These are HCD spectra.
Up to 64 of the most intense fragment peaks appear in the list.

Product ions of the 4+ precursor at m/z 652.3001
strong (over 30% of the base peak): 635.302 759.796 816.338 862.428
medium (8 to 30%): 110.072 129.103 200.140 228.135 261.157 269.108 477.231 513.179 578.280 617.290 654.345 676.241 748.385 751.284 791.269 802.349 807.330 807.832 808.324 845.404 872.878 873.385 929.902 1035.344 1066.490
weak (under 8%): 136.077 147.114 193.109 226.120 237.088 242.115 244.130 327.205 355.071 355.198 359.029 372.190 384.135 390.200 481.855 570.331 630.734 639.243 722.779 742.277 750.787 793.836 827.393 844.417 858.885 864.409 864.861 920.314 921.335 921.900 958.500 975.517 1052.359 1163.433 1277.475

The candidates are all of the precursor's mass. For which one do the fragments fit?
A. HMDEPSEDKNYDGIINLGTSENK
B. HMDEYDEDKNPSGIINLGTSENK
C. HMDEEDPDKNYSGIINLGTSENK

HMDEYDEDKNPSGIINLGTSENK, choice B. Ion types: b and y; matched: 16 for A, 23 for B and 16 for C.

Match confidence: 0.99
Assigned peaks: 110.072 [imm H]; 129.103 [y1-H2O]; 136.077 [imm Y]; 147.114 [y1]; 200.140 [int IN-CO]; 228.135 [int IN]; 242.115 [int PSG]; 244.130 [y2-NH3]; 261.157 [y2]; 269.108 [b2]; 355.198 [int PSGI]; 372.190 [y3-H2O]; 384.135 [b3]; 390.200 [y3]; 477.231 [y4]; 513.179 [b4]; 578.280 [y5]; 617.290 [y6-H2O]; 630.734 [b10-NH3^2]; 635.302 [y6]; 639.243 [b10^2]; 676.241 [b5]; 722.779 [b12-NH3^2]; 748.385 [y7]; 750.787 [b13-H2O^2]; 751.284 [b13-NH3^2]; 759.796 [b13^2]; 791.269 [b6]; 807.330 [b14-H2O^2]; 807.832 [b14-NH3^2]; 816.338 [b14^2]; 844.417 [y8-H2O]; 845.404 [y8-NH3]; 862.428 [y8]; 872.878 [b15^2]; 873.385 [b15^2 M+1]; 920.314 [b7]; 929.902 [b16^2]; 975.517 [y9]; 1035.344 [b8]; 1163.433 [b9]; 1277.475 [b10]